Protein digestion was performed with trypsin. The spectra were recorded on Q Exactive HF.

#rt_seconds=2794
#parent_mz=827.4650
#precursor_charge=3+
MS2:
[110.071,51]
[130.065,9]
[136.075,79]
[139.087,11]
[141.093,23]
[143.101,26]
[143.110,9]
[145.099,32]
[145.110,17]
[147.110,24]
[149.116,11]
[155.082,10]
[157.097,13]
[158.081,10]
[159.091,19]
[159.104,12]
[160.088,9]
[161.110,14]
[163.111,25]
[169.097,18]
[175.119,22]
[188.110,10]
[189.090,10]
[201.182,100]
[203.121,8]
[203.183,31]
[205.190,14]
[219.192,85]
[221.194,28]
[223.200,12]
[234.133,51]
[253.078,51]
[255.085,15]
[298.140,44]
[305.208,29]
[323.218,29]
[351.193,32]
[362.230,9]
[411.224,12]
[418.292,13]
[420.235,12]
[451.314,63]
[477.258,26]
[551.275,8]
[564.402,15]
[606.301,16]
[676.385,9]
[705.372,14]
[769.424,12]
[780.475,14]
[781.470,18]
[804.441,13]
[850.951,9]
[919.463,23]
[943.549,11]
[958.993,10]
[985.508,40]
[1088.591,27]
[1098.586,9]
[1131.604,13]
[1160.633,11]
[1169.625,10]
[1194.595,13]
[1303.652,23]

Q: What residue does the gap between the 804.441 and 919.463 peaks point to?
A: Peak-to-peak difference 115.022; matches aspartate (D), residue mass 115.027.

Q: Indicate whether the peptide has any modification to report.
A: Yes. The peptide carries the following: an iTRAQ 8-plex tag on the N-terminus, an iTRAQ 8-plex tag on K7 and an iTRAQ 8-plex tag on K13.

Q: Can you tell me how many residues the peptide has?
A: It has 13 residues.

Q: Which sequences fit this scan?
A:
1. [iTRAQ8plex]-GDEVVDK[iTRAQ8plex]WYSEIK[iTRAQ8plex] - 99%

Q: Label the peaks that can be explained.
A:
136.075	immonium Y
159.091	immonium W
362.230	b1
451.314	y1
477.258	b2
564.402	y2
606.301	b3
676.385	b7(2+)
705.372	b4
769.424	b8(2+)
780.475	y4
781.470	y7(2+)
804.441	b5
850.951	b9(2+)
919.463	b6
943.549	y5
958.993	b11(2+)

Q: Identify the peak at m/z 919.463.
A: The peak at m/z 919.463 belongs to b6, i.e. the first 6 residues (GDEVVD), charge 1+.

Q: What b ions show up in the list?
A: b1, b2, b3, b4, b5, b6, b7, b8, b9 and b11.

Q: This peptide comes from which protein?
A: Golgi-associated plant pathogenesis-related protein 1 (C7M84_010537, A0A423T3R5), residues 44 to 56.